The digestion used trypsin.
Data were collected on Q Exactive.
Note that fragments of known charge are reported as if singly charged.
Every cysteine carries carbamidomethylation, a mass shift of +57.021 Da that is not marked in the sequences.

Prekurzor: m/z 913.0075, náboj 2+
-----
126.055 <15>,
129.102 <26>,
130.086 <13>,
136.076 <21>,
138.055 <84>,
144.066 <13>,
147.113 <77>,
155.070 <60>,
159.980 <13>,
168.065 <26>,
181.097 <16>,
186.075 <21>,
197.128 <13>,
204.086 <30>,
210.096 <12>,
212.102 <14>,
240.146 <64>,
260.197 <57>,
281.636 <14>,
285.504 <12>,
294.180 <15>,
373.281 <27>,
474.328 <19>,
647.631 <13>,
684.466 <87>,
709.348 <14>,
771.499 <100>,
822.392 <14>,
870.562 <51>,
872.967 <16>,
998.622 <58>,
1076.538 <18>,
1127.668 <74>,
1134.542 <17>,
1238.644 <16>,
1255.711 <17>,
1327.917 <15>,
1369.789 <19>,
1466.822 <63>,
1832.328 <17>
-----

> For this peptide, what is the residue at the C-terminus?
Lysine, K.

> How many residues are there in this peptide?
17 amino acid residues.

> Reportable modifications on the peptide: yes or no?
None.

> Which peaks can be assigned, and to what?
y1-H2O = 129.102, y1-NH3 = 130.086, y1 = 147.113, b2-H2O = 197.128, PN internal = 212.102, y2 = 260.197, y3 = 373.281, y4 = 474.328, y6 = 684.466, y7 = 771.499, y8 = 870.562, y9 = 998.622, y10 = 1127.668, y13 = 1466.822

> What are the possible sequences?
LTSGPNQEQVSPLTLLK
Estimated confidence: very high, 99%

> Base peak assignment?
The m/z 771.499 peak is y7, meaning the last 7 residues (SPLTLLK), charge 1+.